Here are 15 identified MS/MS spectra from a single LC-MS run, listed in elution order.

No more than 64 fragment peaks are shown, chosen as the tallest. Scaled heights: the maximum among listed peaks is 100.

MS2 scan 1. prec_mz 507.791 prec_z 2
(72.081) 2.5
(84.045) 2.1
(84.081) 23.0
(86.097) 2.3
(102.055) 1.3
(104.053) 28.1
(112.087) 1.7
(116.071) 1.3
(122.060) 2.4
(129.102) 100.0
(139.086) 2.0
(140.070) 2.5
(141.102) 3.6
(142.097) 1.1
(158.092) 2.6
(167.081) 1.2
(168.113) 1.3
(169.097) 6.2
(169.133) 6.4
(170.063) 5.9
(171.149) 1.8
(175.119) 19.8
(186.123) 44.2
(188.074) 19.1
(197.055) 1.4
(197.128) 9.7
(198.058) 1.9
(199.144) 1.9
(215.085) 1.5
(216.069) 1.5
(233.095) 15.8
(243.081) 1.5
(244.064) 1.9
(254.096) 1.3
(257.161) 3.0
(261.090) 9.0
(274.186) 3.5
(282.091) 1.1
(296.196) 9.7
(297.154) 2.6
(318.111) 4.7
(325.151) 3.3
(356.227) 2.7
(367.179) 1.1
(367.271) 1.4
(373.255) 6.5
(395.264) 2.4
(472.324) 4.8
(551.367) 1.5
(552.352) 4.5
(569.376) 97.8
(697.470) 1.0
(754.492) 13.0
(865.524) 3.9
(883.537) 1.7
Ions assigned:
y1 175.119
y2 274.186
y3 373.255
y4 472.324
y5 569.376
y6 697.470
y7 754.492
y8 883.537
b2 261.090
b3 318.111
y1-17 158.092
y2-17 257.161
y3-17 356.227
y5-17 552.352
y8-18 865.524
b2-18 243.081
a2 233.095
PV-28 internal 169.133
VV-28 internal 171.149
GK internal 186.123
PV internal 197.128
VV internal 199.144
PVV internal 296.196
PVVV internal 395.264
imm(V) 72.081
imm(E-18) 84.045
imm(K-17) 84.081
imm(E) 102.055
imm(M) 104.053
imm(R-17) 112.087
Likeliest peptide: MEGKPVVVR - very high
Calculated monoisotopic mass: 1013.5692 Da
Intensity explained: 66%

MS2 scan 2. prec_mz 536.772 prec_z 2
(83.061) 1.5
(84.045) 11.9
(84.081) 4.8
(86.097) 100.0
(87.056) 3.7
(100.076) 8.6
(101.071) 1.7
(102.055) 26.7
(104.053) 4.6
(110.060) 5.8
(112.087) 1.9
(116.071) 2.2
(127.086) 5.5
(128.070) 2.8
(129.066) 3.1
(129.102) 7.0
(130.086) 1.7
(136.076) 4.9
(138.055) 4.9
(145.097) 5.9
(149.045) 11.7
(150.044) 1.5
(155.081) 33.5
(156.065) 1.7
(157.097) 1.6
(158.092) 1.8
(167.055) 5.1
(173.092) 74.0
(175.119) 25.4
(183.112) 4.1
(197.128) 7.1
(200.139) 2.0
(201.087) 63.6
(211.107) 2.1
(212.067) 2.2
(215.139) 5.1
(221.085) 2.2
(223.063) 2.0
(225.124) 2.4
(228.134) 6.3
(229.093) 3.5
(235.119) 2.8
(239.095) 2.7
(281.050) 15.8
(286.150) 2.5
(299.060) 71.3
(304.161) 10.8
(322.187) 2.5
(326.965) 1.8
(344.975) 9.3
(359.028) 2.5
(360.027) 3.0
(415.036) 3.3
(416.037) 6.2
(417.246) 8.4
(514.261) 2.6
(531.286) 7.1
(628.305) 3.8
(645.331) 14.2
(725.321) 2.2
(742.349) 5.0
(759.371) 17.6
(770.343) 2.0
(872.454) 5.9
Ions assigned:
y1 175.119
y2 304.161
y3 417.246
y4 531.286
y5 645.331
y6 759.371
y7 872.454
b2 201.087
y1-17 158.092
y2-18 286.150
y4-17 514.261
y5-17 628.305
y6-17 742.349
a2 173.092
IN-28 internal 200.139
IN internal 228.134
NN internal 229.093
imm(E-18) 84.045
imm(L/I) 86.097
imm(N) 87.056
imm(E) 102.055
imm(R-17) 112.087
Likeliest peptide: AEINNNLER - very high
Calculated monoisotopic mass: 1071.5309 Da
Intensity explained: 59%
Protein: Protein translocase subunit SecA (secA, A0A0B6AHV7)

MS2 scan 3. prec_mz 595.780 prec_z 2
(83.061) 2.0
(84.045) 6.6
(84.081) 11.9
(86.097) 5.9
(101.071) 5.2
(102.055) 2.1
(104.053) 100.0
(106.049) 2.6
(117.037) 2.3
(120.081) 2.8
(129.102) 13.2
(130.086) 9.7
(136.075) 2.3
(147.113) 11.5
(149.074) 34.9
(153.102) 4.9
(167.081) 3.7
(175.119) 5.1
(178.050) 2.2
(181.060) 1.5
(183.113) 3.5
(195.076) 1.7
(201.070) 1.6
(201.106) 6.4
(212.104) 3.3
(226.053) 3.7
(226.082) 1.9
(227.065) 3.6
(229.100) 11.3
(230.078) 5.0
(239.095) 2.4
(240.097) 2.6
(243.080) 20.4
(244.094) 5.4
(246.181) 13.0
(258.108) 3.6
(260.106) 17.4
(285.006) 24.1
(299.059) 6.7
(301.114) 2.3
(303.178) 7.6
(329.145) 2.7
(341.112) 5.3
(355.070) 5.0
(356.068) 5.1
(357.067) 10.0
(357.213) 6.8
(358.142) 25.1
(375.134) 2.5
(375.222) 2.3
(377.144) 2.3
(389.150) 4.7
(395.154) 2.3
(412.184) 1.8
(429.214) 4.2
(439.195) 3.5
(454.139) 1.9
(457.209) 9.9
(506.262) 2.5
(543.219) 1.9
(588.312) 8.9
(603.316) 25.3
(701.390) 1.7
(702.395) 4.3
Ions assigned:
y1 147.113
y2 246.181
y3 375.222
y4 506.262
y5 603.316
b2 260.106
b3 375.134
y1-18 129.102
y1-17 130.086
y3-18 357.213
b2-17 243.080
PM-28 internal 201.106
PM internal 229.100
DN internal 230.078
QD internal 244.094
DNV internal 329.145
PME internal 358.142
VPME internal 457.209
imm(E-18) 84.045
imm(K-17) 84.081
imm(Q) 101.071
imm(E) 102.055
imm(M) 104.053
Likeliest peptide: MQDNVPMEVK - very high
Calculated monoisotopic mass: 1189.5471 Da
Intensity explained: 61%
Protein: tRNA-2-methylthio-N(6)-dimethylallyladenosine synthase (miaB, A0A0B6A9C7)

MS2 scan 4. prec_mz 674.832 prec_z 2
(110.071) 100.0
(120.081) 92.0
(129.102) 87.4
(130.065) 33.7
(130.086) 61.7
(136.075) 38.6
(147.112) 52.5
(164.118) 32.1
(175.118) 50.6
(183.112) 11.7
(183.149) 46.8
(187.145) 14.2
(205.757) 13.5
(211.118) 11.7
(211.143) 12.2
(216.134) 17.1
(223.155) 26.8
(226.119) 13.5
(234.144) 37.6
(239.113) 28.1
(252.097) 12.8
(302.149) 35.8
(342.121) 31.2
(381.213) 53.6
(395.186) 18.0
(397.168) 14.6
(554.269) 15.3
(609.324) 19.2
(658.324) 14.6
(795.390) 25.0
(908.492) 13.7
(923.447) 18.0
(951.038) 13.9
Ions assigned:
y1 147.112
y2 234.144
y3 381.213
y5 609.324
y7 795.390
b5 554.269
y1-18 129.102
y1-17 130.086
y2-18 216.134
TH-28 internal 211.118
TH internal 239.113
CTH internal 342.121
imm(H) 110.071
imm(F) 120.081
Likeliest peptide: VCTHIADLDFSK - high
Calculated monoisotopic mass: 1347.6493 Da
Intensity explained: 59%
Protein: ABC transporter family protein (BG04_4584, A0A0B6AFS4)

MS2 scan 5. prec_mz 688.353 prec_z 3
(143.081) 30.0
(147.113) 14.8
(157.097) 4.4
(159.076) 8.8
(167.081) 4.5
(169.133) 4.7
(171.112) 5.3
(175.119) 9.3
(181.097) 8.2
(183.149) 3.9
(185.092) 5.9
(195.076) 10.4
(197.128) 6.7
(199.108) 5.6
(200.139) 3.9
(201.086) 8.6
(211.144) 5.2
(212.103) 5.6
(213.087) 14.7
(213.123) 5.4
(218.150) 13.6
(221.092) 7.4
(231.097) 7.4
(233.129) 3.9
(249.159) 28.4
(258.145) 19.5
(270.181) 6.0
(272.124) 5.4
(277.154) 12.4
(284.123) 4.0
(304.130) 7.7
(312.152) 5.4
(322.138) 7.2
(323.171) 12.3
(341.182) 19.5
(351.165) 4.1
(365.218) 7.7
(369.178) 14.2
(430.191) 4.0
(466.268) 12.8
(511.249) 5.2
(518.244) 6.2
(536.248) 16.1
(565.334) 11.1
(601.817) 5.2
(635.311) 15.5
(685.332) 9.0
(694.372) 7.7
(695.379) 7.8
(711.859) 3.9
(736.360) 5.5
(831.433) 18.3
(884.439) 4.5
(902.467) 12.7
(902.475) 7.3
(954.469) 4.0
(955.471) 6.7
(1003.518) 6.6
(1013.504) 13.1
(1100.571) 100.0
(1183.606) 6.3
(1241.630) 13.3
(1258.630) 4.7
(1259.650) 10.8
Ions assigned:
y1 147.113
y2 218.150
y3 365.218
y4 466.268
y5 565.334
y6 694.372
y7 831.433
y8 902.475
y9 1003.518
y10 1100.571
y12 1258.630
b2 143.081
b3 272.124
b5 430.191
y2-18 200.139
y11-18 1183.606
b6-18 511.249
GV internal 157.097
TG internal 159.076
TP-28 internal 171.112
TP-18 internal 181.097
TP internal 199.108
AE internal 201.086
ET-18 internal 213.087
YG internal 221.092
ET internal 231.097
LY-28 internal 249.159
TGV internal 258.145
GVL internal 270.181
LY internal 277.154
YGT-18 internal 304.130
YGT internal 322.138
PTAHE internal 536.248
PTAHEV internal 635.311
Likeliest peptide: AAETGVLYGTPTAHEVTFAK - very high
Calculated monoisotopic mass: 2062.0371 Da
Intensity explained: 66%
Protein: Glutamate-1-semialdehyde 2,1-aminomutase (hemL, A0A0B6ART6)

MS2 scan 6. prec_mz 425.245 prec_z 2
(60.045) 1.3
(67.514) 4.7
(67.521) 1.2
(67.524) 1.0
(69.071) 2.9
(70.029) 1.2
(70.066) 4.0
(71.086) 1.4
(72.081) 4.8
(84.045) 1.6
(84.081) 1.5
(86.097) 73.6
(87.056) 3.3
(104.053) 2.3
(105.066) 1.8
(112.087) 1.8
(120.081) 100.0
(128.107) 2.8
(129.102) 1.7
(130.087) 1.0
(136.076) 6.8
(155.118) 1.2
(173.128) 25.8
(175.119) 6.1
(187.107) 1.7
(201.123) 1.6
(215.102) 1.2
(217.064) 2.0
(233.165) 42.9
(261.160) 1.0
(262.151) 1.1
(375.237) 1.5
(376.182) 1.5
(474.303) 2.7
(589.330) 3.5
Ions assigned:
y1 175.119
y2 262.151
y3 375.237
y4 474.303
y5 589.330
b2 261.160
a2 233.165
LS-28 internal 173.128
DV-28 internal 187.107
LS internal 201.123
DV internal 215.102
imm(S) 60.045
imm(V) 72.081
imm(L/I) 86.097
imm(R-17) 112.087
imm(F) 120.081
Likeliest peptide: FIDVLSR - very high
Calculated monoisotopic mass: 848.4756 Da
Intensity explained: 86%
Protein: DUF1027 domain-containing protein (BG04_1972, A0A0B6A8M9)

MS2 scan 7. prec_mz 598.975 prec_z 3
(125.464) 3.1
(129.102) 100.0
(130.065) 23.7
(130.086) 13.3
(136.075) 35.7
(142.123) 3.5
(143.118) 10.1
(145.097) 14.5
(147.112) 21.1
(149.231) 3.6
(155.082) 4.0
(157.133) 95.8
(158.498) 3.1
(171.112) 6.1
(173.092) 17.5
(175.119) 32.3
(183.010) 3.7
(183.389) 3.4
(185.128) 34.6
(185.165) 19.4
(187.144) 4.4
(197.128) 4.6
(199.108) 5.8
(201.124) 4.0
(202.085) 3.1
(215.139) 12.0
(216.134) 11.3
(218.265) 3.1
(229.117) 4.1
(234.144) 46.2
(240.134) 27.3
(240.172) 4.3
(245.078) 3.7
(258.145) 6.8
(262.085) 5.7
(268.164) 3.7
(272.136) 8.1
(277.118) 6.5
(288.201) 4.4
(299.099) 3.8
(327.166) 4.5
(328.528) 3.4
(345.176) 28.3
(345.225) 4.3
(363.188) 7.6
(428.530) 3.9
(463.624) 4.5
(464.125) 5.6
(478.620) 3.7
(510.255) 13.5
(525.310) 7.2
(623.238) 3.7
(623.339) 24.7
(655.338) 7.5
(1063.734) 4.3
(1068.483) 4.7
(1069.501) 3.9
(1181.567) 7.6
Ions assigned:
y1 147.112
y2 234.144
y3 363.188
y4 510.255
y5 623.339
y9 1068.483
y10 1181.567
y11^2 655.338
b2 185.128
y1-18 129.102
y1-17 130.086
y2-18 216.134
y3-18 345.176
y3-18^2 173.092
b3-18 268.164
a2 157.133
LT-28 internal 187.144
LT-18 internal 197.128
DL-28 internal 201.124
LT internal 215.139
DL internal 229.117
EK-18 internal 240.134
EK internal 258.145
FE internal 277.118
Likeliest peptide: ALTAEKLENSDLFESK - very high
Calculated monoisotopic mass: 1793.9047 Da
Intensity explained: 66%
Protein: Protein nucleotidyltransferase YdiU (ydiU, A0A0B6ATU0)

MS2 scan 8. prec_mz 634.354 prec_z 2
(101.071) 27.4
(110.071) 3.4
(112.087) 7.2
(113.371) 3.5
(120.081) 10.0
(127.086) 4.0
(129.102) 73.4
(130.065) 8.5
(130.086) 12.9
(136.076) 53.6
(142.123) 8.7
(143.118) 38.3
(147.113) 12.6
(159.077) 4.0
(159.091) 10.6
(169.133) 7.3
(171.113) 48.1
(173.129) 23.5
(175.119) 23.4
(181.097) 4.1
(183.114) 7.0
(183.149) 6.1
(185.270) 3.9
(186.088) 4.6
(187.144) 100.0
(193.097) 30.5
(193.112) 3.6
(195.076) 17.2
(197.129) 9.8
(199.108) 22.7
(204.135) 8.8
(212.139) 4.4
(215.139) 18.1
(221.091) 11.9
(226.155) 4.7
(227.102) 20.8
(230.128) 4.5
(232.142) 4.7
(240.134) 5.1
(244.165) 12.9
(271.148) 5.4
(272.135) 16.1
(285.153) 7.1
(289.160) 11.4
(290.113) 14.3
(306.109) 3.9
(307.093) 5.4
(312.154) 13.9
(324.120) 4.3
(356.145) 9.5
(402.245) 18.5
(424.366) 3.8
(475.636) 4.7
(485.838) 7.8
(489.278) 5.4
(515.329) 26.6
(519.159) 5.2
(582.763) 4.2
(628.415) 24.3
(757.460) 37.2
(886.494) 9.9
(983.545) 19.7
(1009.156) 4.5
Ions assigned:
y1 175.119
y2 289.160
y3 402.245
y4 515.329
y5 628.415
y6 757.460
y7 886.494
y8 983.545
b2 171.113
b3 285.153
y2-17 272.135
a2 143.118
PEE internal 356.145
imm(R-17) 112.087
Likeliest peptide: VANPEELLINR - very high
Calculated monoisotopic mass: 1266.6932 Da
Intensity explained: 31%

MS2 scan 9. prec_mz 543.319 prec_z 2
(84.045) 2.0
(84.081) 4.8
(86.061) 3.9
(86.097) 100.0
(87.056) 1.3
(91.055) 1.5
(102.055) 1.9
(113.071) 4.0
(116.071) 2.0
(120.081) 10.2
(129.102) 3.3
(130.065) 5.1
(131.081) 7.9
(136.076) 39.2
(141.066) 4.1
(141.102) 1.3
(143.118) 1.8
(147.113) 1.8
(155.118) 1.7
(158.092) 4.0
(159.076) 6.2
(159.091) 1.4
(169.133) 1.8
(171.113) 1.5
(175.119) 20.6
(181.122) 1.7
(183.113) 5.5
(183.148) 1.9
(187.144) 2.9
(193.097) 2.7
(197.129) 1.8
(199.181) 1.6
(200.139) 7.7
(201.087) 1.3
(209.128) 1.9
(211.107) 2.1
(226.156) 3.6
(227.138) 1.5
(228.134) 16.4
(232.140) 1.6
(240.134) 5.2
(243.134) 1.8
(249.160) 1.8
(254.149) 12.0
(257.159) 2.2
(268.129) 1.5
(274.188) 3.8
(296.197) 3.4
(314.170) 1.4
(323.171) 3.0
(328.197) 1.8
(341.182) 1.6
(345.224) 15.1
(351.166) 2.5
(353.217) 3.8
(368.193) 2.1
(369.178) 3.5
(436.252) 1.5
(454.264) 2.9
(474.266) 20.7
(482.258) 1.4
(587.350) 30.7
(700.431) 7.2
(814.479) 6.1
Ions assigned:
y1 175.119
y2 274.188
y3 345.224
y4 474.266
y5 587.350
y6 700.431
y7 814.479
b2 159.076
y1-17 158.092
y2-17 257.159
y3-17 328.197
b2-18 141.066
b3-18 254.149
b4-18 368.193
b4-17 369.178
b5-17 482.258
a2 131.081
AV-28 internal 143.118
AV internal 171.113
LN-28 internal 200.139
EA internal 201.087
LN internal 228.134
LE internal 243.134
LEA internal 314.170
imm(E-18) 84.045
imm(L/I) 86.097
imm(N) 87.056
imm(E) 102.055
Likeliest peptide: GTLNILEAVR - very high
Calculated monoisotopic mass: 1084.6241 Da
Intensity explained: 67%
Protein: GDP-mannose 4,6-dehydratase (gmd, A0A0B6AW76)

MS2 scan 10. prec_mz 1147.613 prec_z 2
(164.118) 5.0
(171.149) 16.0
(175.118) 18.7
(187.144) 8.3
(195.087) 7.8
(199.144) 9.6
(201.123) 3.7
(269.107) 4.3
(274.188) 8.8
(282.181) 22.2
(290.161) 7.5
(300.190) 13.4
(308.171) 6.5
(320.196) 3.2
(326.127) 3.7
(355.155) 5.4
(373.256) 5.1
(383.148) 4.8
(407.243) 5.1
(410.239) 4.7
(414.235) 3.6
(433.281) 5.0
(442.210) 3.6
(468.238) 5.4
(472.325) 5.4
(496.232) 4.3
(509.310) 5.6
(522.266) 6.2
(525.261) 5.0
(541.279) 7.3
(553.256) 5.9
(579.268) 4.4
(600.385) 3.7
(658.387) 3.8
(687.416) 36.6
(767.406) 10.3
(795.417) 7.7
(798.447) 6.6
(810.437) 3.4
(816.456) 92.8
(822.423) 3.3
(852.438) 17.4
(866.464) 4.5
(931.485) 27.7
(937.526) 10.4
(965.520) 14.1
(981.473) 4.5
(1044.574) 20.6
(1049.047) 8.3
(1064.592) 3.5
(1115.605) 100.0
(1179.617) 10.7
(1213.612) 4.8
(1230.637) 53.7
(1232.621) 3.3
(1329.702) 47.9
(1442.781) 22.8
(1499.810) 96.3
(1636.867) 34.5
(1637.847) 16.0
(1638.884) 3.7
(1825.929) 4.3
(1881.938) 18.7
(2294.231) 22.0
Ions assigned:
y1 175.118
y2 274.188
y3 373.256
y4 472.325
y5 600.385
y6 687.416
y7 816.456
y8 931.485
y9 1044.574
y10 1115.605
y11 1230.637
y12 1329.702
y13 1442.781
y14 1499.810
y15 1636.867
y18 1881.938
b2 199.144
b3 300.190
b8 795.417
b9 852.438
b10 965.520
b11 1064.592
b12 1179.617
y7-18 798.447
y11-17 1213.612
b3-18 282.181
b6-18 509.310
a2 171.149
a10 937.526
prec 2294.231
HG internal 195.087
VT internal 201.123
MH internal 269.107
HGL internal 308.171
GMH internal 326.127
GGMH internal 383.148
HGLV internal 407.243
SQVV internal 414.235
Likeliest peptide: VVTIGGMHGLVDAIDESQVVVR - very high
Calculated monoisotopic mass: 2293.2100 Da
Intensity explained: 84%
Protein: Preprotein translocase, YajC subunit (yajC, A0A0B6AJG3)

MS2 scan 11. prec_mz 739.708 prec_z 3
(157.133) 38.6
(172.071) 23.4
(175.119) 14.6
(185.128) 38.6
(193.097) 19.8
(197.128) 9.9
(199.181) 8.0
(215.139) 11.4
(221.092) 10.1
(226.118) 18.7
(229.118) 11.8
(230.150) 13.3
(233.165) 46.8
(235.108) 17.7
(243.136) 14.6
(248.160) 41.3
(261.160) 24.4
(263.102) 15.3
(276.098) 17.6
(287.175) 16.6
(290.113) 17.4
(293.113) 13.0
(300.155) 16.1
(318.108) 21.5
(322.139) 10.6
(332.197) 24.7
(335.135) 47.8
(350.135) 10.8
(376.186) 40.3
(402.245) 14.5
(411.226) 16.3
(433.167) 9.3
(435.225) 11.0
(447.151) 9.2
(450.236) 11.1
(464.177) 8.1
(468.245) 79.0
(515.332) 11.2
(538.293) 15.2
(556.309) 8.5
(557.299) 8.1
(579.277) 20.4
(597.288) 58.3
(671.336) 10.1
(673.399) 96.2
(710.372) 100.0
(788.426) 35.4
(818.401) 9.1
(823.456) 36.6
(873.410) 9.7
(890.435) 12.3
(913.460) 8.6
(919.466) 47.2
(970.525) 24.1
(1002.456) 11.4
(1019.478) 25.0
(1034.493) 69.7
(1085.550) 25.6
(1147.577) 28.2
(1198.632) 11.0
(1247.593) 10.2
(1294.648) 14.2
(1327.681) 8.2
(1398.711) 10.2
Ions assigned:
y2 248.160
y3 411.226
y4 468.245
y5 597.288
y6 710.372
y7 823.456
y8 970.525
y9 1085.550
y10 1198.632
y11 1327.681
y12 1398.711
b2 172.071
b3 335.135
b4 464.177
b8 890.435
b9 1019.478
b11 1247.593
y2-18 230.150
y4-18 450.236
y5-18 579.277
b3-17 318.108
b4-17 447.151
b8-17 873.410
b9-17 1002.456
GY-28 internal 193.097
EL-28 internal 215.139
GY internal 221.092
ID internal 229.118
FI-28 internal 233.165
DF-28 internal 235.108
EL internal 243.136
FI internal 261.160
DF internal 263.102
YE internal 293.113
IEG internal 300.155
GYT internal 322.139
GYE internal 350.135
IDF internal 376.186
Likeliest peptide: NGYELNKAEIDFIIEGYTK - very high
Calculated monoisotopic mass: 2216.1001 Da
Intensity explained: 60%
Protein: Pyrimidine-nucleoside phosphorylase (pdp, A0A0B6ADV4)

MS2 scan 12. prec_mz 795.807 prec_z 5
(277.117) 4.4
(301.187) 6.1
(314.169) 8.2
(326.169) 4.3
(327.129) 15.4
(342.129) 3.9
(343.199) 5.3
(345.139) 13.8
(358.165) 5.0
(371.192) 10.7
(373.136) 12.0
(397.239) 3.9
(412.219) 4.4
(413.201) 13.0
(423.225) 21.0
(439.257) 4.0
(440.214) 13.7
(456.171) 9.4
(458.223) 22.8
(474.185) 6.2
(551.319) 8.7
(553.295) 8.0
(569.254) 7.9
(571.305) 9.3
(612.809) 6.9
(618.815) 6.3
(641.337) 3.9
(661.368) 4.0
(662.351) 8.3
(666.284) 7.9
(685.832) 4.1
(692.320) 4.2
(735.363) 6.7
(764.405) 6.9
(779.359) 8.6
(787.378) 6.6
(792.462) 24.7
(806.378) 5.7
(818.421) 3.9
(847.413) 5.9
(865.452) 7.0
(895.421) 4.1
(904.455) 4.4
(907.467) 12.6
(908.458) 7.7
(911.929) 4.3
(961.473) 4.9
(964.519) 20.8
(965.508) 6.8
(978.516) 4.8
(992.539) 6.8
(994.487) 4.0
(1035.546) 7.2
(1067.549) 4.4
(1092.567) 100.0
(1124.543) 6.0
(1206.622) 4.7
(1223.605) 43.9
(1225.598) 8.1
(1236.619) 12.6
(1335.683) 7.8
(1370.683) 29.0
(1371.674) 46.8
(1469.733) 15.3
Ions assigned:
y3 423.225
y4 551.319
y6 792.462
y8 964.519
y9 1035.546
y10 1092.567
y11 1223.605
y12 1370.683
y12^2 685.832
y13 1469.733
y13^2 735.363
y20^2 1124.543
b5 458.223
b6 571.305
y5-18 661.368
y5-17 662.351
y22-17^2 1236.619
b5-18 440.214
b6-18 553.295
FE internal 277.117
AEL internal 314.169
SGAE internal 345.139
GAEL internal 371.192
NEE internal 373.136
NEET internal 474.185
Likeliest peptide: ISGAELINEETIESLKDHNEAVLVFMGAGDIQKFEK - high
Calculated monoisotopic mass: 3973.9983 Da
Intensity explained: 59%
Protein: UDP-N-acetylmuramate--L-alanine ligase (murC, A0A0B6AM56)

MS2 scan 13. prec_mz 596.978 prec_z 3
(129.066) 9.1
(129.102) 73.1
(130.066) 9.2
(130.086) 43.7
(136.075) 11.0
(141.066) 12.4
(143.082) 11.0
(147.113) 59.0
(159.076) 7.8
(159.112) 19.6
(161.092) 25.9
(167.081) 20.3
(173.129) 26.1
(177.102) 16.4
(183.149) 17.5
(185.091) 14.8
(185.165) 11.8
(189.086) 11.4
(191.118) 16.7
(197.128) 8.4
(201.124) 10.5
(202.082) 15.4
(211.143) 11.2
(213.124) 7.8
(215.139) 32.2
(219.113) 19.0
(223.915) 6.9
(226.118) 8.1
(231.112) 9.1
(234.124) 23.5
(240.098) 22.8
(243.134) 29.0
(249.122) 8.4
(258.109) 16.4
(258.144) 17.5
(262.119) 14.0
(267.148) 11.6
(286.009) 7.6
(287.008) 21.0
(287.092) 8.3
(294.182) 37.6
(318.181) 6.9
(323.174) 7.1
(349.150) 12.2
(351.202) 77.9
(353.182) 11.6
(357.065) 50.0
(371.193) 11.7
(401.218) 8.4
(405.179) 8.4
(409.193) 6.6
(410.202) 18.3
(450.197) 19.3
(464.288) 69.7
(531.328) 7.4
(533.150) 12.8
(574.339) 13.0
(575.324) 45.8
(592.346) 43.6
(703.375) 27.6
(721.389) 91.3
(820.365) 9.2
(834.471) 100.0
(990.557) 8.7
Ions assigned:
y1 147.113
y2 294.182
y3 351.202
y4 464.288
y5 592.346
y6 721.389
y7 834.471
y9 990.557
b2 189.086
b4 450.197
y1-18 129.102
y1-17 130.086
y5-17 575.324
y6-18 703.375
a2 161.092
TG-18 internal 141.066
TG internal 159.076
SN internal 202.082
LE-28 internal 215.139
FT-18 internal 231.112
NF-28 internal 234.124
EQ-18 internal 240.098
LE internal 243.134
FT internal 249.122
EQ internal 258.109
TGV internal 258.144
NF internal 262.119
LGF internal 318.181
SNF internal 349.150
LEQ-18 internal 353.182
LEQ internal 371.193
Likeliest peptide: TSNFFTTGVLEQLGFK - very high
Calculated monoisotopic mass: 1787.9094 Da
Intensity explained: 69%
Protein: Putative ABC transporter substrate-binding lipoprotein yhfQ (BG04_3167, A0A0B6AF84)

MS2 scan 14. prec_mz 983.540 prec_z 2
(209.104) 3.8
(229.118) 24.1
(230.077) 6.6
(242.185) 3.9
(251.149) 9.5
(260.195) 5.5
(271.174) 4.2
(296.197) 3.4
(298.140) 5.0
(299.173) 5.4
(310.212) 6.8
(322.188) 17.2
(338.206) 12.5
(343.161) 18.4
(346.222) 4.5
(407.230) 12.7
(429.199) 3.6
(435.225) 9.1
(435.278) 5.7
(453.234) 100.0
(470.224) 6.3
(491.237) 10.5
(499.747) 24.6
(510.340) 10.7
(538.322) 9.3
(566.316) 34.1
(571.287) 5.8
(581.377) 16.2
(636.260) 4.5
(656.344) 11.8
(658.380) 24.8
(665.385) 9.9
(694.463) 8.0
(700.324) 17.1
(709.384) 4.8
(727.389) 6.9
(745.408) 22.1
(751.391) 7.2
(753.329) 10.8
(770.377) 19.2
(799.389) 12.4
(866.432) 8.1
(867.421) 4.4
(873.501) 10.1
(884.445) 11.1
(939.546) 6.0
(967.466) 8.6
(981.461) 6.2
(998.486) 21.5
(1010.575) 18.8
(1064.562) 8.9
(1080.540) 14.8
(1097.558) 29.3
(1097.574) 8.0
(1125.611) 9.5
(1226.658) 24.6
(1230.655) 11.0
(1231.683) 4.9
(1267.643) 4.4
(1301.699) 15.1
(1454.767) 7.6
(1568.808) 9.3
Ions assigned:
y6 658.380
y7 745.408
y8 873.501
y11 1230.655
y12 1301.699
b3 338.206
b4 453.234
b5 566.316
b6 665.385
b4-18 435.225
a3 310.212
a5 538.322
ADEL internal 429.199
Likeliest peptide: [Gln->pyro-Glu]-QLIDLVADELKSPELTAK - high
Calculated monoisotopic mass: 1965.0670 Da
Intensity explained: 34%

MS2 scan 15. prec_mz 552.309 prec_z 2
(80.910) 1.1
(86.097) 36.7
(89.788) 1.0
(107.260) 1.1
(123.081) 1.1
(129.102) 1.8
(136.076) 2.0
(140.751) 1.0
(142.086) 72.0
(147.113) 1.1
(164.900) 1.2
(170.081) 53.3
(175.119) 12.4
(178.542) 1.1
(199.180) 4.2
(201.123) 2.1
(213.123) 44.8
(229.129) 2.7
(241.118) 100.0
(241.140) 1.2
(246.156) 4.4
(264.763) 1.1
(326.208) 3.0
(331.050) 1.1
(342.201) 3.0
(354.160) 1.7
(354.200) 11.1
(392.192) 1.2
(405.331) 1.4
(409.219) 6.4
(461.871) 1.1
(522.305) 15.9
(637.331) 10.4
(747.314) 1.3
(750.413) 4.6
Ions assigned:
y1 175.119
y2 246.156
y3 409.219
y4 522.305
y5 637.331
y6 750.413
b2 241.118
b3 354.200
y2-17 229.129
y3-17 392.192
a2 213.123
a3 326.208
ILD internal 342.201
imm(L/I) 86.097
imm(Y) 136.076
Likeliest peptide: [Acetyl]-PTILDIYAR - very high
Calculated monoisotopic mass: 1102.6023 Da
Intensity explained: 63%
Protein: Enolase (eno, A0AA86I4T2)

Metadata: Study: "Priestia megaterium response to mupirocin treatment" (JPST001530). The sample under study is from Priestia megaterium NBRC 15308 = ATCC 14581. Conditions of this sample: strain: NBRC 15308 (ATCC 14581). The proteins had been digested by trypsin. The instrument used was Q Exactive.